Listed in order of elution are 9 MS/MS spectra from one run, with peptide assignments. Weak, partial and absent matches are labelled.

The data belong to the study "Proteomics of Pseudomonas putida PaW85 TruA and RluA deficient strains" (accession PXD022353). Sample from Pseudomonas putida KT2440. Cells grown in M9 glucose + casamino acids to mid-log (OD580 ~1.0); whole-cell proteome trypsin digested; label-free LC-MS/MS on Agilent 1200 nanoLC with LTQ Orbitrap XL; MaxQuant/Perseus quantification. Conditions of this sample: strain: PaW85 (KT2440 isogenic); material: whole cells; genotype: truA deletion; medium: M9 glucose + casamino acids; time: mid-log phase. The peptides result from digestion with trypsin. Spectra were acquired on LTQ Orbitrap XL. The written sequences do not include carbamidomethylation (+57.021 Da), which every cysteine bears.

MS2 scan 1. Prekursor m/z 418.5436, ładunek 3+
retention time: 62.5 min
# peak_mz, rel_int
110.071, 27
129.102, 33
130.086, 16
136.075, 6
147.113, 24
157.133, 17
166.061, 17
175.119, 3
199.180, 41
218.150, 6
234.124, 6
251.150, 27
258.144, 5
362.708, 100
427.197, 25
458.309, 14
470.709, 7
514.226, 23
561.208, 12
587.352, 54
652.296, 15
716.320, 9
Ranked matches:
1. LISSHDYGYAK: 0.99
Mass error: +0.1 ppm
Matched intensity: 45%
Explained peaks: immonium H 110.071; y1-H2O 129.102; y1-NH3 130.086; immonium Y 136.075; y1 147.113; a2 199.180; y2 218.150; y7²⁺ 427.197; y8²⁺ 470.709; y9²⁺ 514.226; y6 716.320

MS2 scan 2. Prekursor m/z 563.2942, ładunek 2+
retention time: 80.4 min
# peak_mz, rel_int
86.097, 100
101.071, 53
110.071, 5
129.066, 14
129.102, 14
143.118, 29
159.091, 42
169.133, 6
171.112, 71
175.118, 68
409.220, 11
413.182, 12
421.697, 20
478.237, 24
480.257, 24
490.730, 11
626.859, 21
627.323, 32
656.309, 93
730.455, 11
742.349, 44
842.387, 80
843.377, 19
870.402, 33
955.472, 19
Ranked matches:
1. VALWSEQHR: 0.95
Mass error: +1.0 ppm
Matched intensity: 72%
Explained peaks: immonium L/I 86.097; immonium Q 101.071; immonium H 110.071; a2 143.118; immonium W 159.091; b2 171.112; y1 175.118; y6-NH3²⁺ 413.182; y6²⁺ 421.697; y7²⁺ 478.237; y5 656.309; y6 842.387; y7 955.472
Likely interfering peptide: AGQQDFAAYR (2+), giving b2 129.066; y3 409.220; y4 480.257; y5 627.323; y6 742.349; y7 870.402

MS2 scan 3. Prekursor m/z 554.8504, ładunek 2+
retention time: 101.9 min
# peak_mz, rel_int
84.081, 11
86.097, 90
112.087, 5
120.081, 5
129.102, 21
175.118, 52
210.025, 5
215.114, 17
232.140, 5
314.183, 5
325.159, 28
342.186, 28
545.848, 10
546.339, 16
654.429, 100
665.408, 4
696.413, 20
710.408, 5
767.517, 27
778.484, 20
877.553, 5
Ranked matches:
1. AGGRIPLIVGR: 0.99
Mass error: -1.3 ppm
Matched intensity: 86%
Explained peaks: immonium L/I 86.097; immonium R-NH3 112.087; y1 175.118; y2-NH3 215.114; y2 232.140; y3-NH3 314.183; b4-NH3 325.159; b4 342.186; prec-H2O²⁺ 545.848; prec-NH3²⁺ 546.339; y6 654.429; b7 665.408; y7 767.517; b8 778.484; b9 877.553

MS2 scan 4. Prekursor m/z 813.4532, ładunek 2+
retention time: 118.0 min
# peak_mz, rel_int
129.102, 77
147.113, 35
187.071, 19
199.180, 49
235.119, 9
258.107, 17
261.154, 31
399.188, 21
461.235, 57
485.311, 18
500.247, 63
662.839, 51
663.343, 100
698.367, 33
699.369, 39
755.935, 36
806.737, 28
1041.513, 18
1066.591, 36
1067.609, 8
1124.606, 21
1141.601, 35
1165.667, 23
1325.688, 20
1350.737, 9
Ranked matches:
1. DALRAQVGALAVGGAEK: 0.90
Mass error: +1.3 ppm
Matched intensity: 36%
Explained peaks: y1-H2O 129.102; y1 147.113; b2 187.071; internal GAE 258.107; y5 461.235; y16²⁺ 755.935; b11 1066.591; b12 1165.667; b15 1350.737

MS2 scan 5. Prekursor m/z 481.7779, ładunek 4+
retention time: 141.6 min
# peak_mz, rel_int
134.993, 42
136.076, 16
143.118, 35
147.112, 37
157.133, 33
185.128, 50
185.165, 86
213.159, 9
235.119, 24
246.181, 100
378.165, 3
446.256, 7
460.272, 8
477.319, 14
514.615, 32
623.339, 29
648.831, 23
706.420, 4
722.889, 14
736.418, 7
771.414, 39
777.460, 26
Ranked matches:
1. VIAVPHDKLSQLYVDVK: 0.70
2. VLAVPHDKLSQLYVDVK: 0.30
Leucine and isoleucine cannot be told apart here.
Explained peaks for the first candidate: immonium Y 136.076; y1 147.112; internal IA-CO 157.133; internal IA 185.128; a2 185.165; b2 213.159; internal PH 235.119; y2 246.181; internal YVD 378.165; y4 460.272; y13³⁺ 514.615; y5 623.339; y12²⁺ 722.889; y6 736.418; y13²⁺ 771.414

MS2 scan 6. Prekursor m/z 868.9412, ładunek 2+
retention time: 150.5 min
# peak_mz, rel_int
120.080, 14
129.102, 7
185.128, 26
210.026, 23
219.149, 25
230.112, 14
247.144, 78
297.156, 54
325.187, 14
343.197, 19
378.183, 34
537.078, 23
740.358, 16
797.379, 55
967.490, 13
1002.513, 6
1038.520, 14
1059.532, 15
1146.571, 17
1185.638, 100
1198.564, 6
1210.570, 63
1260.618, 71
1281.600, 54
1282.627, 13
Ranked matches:
1. LAASLAGDAVAGPGFEYK: 0.90
Mass error: -5.9 ppm
Matched intensity: 40%
Explained peaks: immonium F 120.080; y1-H2O 129.102; b2 185.128; internal AAS 230.112; b4-H2O 325.187; b4 343.197; y6 740.358; y7 797.379; y9 967.490; y10 1038.520; y12 1210.570; y13 1281.600

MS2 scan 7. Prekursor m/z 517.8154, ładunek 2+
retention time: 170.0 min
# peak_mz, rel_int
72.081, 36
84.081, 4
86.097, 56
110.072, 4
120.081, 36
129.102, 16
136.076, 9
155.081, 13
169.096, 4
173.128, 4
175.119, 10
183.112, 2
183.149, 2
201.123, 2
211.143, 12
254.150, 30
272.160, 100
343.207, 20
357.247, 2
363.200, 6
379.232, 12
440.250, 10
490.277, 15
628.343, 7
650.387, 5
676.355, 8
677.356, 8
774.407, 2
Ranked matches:
1. VTAIPLPAPGV: 0.90
Mass error: -0.9 ppm
Matched intensity: 66%
Explained peaks: immonium V 72.081; immonium L/I 86.097; internal PG 155.081; internal PA 169.096; a2 173.128; b2-H2O 183.112; internal IP-CO 183.149; b2 201.123; internal IP 211.143; b3-H2O 254.150; b3 272.160; internal PLPA 379.232; y5 440.250; y7 650.387
Likely interfering peptide: KRDLDFPWFPAR (3+), giving y1 175.119; y3 343.207; y4 490.277; b5 628.343; y5 676.355

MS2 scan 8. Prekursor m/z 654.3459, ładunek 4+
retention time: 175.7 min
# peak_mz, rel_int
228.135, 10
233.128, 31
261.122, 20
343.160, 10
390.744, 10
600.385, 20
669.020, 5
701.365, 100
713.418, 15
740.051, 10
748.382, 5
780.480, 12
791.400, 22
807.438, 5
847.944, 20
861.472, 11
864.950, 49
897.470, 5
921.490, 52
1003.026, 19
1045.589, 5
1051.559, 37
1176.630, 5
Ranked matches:
1. GLINDPYLDDSFKIQDGLHIGRK: 0.90
Mass error: -0.2 ppm
Matched intensity: 75%
Explained peaks: internal IN 228.135; internal PY-CO 233.128; internal PY 261.122; internal IND 343.160; y7²⁺ 390.744; y17³⁺ 669.020; y18³⁺ 701.365; y7 780.480; y14²⁺ 807.438; y15²⁺ 864.950; y16²⁺ 921.490; y17²⁺ 1003.026; y18²⁺ 1051.559

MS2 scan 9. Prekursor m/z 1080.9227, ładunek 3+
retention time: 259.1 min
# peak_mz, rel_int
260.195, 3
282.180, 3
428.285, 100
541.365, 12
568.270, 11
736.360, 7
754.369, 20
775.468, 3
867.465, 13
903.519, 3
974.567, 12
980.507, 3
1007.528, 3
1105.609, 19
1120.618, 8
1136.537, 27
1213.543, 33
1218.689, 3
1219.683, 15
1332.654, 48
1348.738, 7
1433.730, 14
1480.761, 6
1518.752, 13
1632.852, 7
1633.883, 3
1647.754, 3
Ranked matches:
1. AGDPNLSVILETLTALGTQQIMAQAYLPAIK: 0.90
Mass error: -0.4 ppm
Matched intensity: 54%
Explained peaks: y2 260.195; internal LPA 282.180; y4 428.285; y5 541.365; b6 568.270; b8-H2O 736.360; b8 754.369; y7 775.468; b9 867.465; y8 903.519; y9 974.567; y10 1105.609; y11 1218.689; y15 1632.852